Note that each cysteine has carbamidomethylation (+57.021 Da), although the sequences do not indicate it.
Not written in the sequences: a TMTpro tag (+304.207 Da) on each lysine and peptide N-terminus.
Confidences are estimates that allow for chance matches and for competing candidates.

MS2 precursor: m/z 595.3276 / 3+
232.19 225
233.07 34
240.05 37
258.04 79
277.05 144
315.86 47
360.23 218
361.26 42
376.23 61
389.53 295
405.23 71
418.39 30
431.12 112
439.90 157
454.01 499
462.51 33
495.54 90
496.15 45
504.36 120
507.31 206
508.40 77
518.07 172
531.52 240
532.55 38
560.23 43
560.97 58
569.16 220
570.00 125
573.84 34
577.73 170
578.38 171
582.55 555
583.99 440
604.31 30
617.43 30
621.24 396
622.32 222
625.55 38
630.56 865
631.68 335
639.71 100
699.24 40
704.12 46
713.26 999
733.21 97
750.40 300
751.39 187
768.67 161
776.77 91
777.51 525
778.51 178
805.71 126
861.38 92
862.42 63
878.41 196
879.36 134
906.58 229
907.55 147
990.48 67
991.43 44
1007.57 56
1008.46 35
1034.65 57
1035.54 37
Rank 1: LIVFEQENFQGR (confidence 99%)
Mods: only the fixed ones
Elemental formula: C75[13C]7H127N19[15N]2O23
Explained intensity: 70%
Bond coverage: 11 of 11
Observed mass: 1782.961 Da
Order taken from the database: none
Marked peaks:
b9++ 713.26
b3 or b8-H2O++ 630.56
b7++ 582.55
b4 777.51
b5++ 454.01
y5 621.24
y6 750.40
b2 531.52
b5 906.58
y2 232.19
y3 360.23
y4 507.31
y7 878.41
y6 iso1 751.39
b4 iso1 778.51
b6++ 518.07
y9++ 577.73
y7++ 439.90
b5 iso1 907.55
y7 iso1 879.36
b11++ 805.71
y8++ 504.36
b8++ 639.71
y7-NH3 861.38
y4 iso1 508.40
y8-NH3 990.48
y7-NH3 iso1 862.42
b6 1034.65
y8 1007.57
y8-NH3 iso1 991.43
y3 iso1 361.26
b2 iso1 532.55
b6 iso1 1035.54
y8 iso1 1008.46
y5-NH3 604.31
b1 418.39

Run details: The sample analysed here came from Mus musculus. Sample conditions: material: retina; mixed conditions: nine mouse strains at 4, 12 and 18 months, both sexes, plus pooled carrier channel. Proteins were cut into peptides with trypsin. For these measurements the instrument was Orbitrap Eclipse and fragmentation was done by CID. Fragment m/z values are accurate only to about 0.5.